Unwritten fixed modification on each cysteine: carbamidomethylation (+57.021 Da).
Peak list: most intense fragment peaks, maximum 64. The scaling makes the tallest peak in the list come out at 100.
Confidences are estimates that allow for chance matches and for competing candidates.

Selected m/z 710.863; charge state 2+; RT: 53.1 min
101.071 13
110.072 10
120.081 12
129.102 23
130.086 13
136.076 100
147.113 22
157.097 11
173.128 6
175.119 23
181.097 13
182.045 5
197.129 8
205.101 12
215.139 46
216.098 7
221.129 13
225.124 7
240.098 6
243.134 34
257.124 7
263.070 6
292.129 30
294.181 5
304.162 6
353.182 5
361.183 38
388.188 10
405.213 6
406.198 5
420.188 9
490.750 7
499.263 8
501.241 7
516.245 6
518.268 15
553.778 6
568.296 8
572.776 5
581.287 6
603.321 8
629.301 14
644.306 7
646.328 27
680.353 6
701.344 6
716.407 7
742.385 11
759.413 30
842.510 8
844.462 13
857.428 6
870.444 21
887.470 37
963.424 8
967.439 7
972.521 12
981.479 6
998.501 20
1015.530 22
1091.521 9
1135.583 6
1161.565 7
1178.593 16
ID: ELYQQLQR(cit)GER
Certainty: almost certain, 98%
Modified residues: citrullination on R8 | Elemental formula: C60H97N19O21 | Matched intensity: 66% | Backbone bonds with an ion: 9 of 10 | Source protein: Plectin (PLEC, Q15149) | Location: 3132-3142 | Organism: Homo sapiens | Residues the ladder does not order: E1-L2
Peak labels:
mz,ion
101.071,imm. Q
136.076,imm. Y
175.119,y1
215.139,a2
225.124,b2-H2O
243.134,b2
257.124,int. QQ
292.129,int. YQ
304.162,y2
361.183,y3
388.188,b3-H2O
405.213,int. LYQ
406.198,b3
420.188,int. YQQ
499.263,y8-H2O++
501.241,y4-NH3
516.245,b4-H2O
518.268,y4
581.287,y9-NH3++
629.301,y5-NH3
644.306,b5-H2O
646.328,y5
742.385,y6-NH3
759.413,y6
870.444,y7-NH3
887.470,y7
998.501,y8-NH3
1015.530,y8
1161.565,y9-NH3
1178.593,y9

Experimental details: The sample is from Homo sapiens. Conditions of this sample: material: saliva; clinical group: healthy; fraction: 8. enzyme=trypsin. Tandem mass spectra were obtained by HCD.